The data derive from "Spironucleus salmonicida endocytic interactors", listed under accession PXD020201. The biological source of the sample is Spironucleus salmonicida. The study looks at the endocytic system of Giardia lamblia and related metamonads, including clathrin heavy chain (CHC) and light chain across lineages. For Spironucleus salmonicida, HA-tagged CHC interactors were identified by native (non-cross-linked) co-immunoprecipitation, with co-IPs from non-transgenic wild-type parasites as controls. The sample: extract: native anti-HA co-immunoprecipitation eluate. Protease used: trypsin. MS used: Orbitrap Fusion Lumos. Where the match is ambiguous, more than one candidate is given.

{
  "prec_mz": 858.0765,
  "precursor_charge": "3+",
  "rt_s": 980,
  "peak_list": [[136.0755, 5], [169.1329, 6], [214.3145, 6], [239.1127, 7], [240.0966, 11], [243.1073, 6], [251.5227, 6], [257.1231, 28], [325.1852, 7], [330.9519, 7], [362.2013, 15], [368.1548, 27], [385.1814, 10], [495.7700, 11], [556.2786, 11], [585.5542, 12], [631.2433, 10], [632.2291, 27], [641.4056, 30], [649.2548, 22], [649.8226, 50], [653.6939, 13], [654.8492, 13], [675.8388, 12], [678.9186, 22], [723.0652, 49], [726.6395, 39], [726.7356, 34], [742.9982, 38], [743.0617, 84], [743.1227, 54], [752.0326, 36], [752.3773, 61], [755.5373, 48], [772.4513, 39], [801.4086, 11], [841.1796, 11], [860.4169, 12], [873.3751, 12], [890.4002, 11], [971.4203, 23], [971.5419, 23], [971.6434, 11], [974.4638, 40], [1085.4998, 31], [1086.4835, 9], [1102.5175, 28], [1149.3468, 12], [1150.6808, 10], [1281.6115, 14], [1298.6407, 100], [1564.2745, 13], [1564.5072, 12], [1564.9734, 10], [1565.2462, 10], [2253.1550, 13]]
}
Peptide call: QNYQDIQQQQPVQNNQQQSQK [90%]
PTMs: none
Formula: C105H166N36O40
Precursor mass error: +0.6 ppm
Intensity explained: 31%
Cleavages seen: 8 of 20
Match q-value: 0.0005
Protein: TOG domain-containing protein (SS50377_15017, V6LKV5)
Taxon: Spironucleus salmonicida
Precursor neutral mass: 2571.208 Da
Order not fixed by the main ion series: Q1-N2, Y3-D5, I6-Q7, P11-V12, N15-Q18, S19-K21
Fragment annotation:
m/z 1298.6407: y11
m/z 649.8226: y11(2+)
m/z 974.4638: y8
m/z 1085.4998: y9-NH3
m/z 1102.5175: y9
m/z 632.2291: b5-NH3
m/z 649.2548: b5
m/z 362.2013: y3
m/z 1281.6115: y11-NH3
m/z 873.3751: b7-NH3
m/z 860.4169: y7
m/z 890.4002: b7
m/z 385.1814: internal QQQ
m/z 631.2433: b5-H2O
m/z 325.1852: internal QPV
m/z 243.1073: b2
m/z 136.0755: immonium Y